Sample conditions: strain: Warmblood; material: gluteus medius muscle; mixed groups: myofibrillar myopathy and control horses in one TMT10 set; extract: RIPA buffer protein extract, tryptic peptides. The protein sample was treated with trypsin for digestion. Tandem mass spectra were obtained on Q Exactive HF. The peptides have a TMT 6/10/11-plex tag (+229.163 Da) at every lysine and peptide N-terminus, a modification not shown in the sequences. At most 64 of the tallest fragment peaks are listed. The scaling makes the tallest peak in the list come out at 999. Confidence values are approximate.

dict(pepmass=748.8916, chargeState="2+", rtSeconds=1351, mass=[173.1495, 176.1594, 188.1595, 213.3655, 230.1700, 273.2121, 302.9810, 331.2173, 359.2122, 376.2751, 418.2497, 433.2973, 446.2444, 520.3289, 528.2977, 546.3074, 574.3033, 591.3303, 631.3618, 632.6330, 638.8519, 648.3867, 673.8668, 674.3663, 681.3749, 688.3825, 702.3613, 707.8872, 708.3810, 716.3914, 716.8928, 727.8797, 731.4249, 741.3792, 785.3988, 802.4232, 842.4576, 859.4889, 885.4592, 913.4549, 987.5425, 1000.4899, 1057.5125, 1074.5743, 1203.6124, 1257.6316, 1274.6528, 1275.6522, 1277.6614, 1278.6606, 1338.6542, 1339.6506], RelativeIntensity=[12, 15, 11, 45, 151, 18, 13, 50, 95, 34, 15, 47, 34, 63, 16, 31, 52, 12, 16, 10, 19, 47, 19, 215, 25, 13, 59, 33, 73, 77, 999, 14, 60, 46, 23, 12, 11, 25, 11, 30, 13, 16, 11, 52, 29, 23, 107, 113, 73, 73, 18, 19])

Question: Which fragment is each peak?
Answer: p-64(2+) 716.8928 | a4 674.3663 | whole tag 230.1700 | b1 359.2122 | y3 520.3289 | y5-64 731.4249 | b4 702.3613 | y8-64 1074.5743 | b3 574.3033 | a1 331.2173 | y4 648.3867 | y2 433.2973 | y1 376.2751 | b2 446.2444 | a3 546.3074 | b6-64 913.4549 | b5-64 785.3988 | y4-17 631.3618 | b7-64 1000.4899 | a2 418.2497 | y7-64 987.5425 | b8-64 1057.5125

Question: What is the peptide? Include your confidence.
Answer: ESQQM[Oxidation]QSGK, probability 99%

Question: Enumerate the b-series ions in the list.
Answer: b1, b2, b3 and b4.

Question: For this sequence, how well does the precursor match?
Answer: Referenced to the computed m/z of 748.8926, the error is -1.3 ppm.